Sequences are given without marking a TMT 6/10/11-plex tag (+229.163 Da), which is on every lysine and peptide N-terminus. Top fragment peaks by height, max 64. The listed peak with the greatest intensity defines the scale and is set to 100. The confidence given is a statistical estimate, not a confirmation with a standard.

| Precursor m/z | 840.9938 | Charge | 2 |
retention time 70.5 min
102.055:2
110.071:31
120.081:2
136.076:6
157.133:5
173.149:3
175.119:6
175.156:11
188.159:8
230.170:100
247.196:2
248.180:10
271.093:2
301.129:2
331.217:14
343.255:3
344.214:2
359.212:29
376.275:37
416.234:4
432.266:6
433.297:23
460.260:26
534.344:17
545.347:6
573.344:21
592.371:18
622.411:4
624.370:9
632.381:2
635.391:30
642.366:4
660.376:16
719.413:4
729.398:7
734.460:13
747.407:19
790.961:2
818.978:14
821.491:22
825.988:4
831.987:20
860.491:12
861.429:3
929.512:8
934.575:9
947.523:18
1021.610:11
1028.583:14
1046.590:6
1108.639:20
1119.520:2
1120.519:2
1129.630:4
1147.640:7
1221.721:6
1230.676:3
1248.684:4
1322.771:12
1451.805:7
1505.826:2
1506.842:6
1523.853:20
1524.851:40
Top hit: ETLSSLSVTTGK - 0.99
Calculated monoisotopic mass: 1679.9711 Da
Intensity explained: 71%
Bond coverage: 11 of 11
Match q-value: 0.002
Organism: Plasmodium falciparum
Measured neutral mass: 1679.973 Da
What each peak is:
376.275: y(1)
433.297: y(2)
534.344: y(3)
635.391: y(4)
734.460: y(5)
821.491: y(6)
934.575: y(7)
1021.610: y(8)
1108.639: y(9)
1221.721: y(10)
1322.771: y(11)
359.212: b(1)
460.260: b(2)
573.344: b(3)
660.376: b(4)
747.407: b(5)
860.491: b(6)
947.523: b(7)
1046.590: b(8)
1147.640: b(9)
1248.684: b(10)
642.366: b(4)-18
729.398: b(5)-18
929.512: b(7)-18
1028.583: b(8)-18
1129.630: b(9)-18
1230.676: b(10)-18
331.217: a(1)
432.266: a(2)
545.347: a(3)
632.381: a(4)
719.413: a(5)
831.987: precursor-18^2+
102.055: Imm-E
230.170: intact tag

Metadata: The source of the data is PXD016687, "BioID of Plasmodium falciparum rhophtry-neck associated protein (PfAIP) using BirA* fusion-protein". The sample derives from Plasmodium falciparum. Conditions of this sample: material: schizont-infected erythrocytes; genotype: PfAIP-2xFKBP-GFP with mCherry-FRB-BirA* ligase; extract: streptavidin enrichment of biotinylated proteins; method: TMT labelling, nanoLC-MS/MS Q Exactive Plus, positive DDA; mixed samples: rapalog-treated and untreated. For digestion, trypsin was used.